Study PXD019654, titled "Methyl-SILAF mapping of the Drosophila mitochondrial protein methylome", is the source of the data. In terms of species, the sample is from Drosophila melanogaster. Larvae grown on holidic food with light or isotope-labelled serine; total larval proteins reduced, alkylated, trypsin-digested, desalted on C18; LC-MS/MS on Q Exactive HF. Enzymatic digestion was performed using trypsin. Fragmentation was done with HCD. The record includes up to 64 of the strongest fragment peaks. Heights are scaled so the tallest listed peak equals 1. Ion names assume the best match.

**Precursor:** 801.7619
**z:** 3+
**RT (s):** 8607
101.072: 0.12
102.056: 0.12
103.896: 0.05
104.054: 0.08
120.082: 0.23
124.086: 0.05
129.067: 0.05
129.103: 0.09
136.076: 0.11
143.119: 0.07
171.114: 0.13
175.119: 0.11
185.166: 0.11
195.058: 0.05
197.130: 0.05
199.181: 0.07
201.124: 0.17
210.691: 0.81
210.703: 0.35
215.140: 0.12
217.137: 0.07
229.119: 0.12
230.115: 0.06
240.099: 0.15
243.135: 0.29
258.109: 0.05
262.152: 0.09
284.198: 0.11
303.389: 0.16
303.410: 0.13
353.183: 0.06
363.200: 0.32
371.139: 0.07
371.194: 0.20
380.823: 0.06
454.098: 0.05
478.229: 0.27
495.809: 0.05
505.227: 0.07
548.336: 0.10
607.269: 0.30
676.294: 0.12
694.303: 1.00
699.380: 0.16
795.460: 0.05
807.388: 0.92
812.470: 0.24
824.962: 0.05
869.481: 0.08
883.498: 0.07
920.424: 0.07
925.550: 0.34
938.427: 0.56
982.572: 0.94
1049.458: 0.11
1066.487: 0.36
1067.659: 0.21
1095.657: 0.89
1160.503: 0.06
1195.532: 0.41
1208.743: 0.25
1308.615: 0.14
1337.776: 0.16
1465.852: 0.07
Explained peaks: imm(Q) at 101.072, imm(E) at 102.056, imm(M) at 104.054, LG-CO internal at 143.119, LG internal at 171.114, y1 at 175.119, b2 at 201.124, EL-CO internal at 215.140, VE internal at 229.119, EQ-CO internal at 230.115, EQ-H2O internal at 240.099, EL internal at 243.135, EQ internal at 258.109, y2 at 262.152, LLG internal at 284.198, LEQ-H2O internal at 353.183, y3 at 363.200, LEQ internal at 371.194, y4 at 478.229, b10^2 at 548.336, y5 at 607.269, y6-H2O at 676.294, y6 at 694.303, b6 at 699.380, y7 at 807.388, b7 at 812.470, y8-H2O at 920.424, b8 at 925.550, y8 at 938.427, b9 at 982.572, y9-NH3 at 1049.458, y9 at 1066.487, a10 at 1067.659, b10 at 1095.657, y10 at 1195.532, b11 at 1208.743, y11 at 1308.615, b12 at 1337.776, b13 at 1465.852
Top hit: VTNRVELLGILEQMLSEDTSR
Estimated probability: 99%
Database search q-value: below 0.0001
Species: Drosophila melanogaster
Neutral mass: 2402.264 Da
Order taken from the database: V1-T2, N3-E6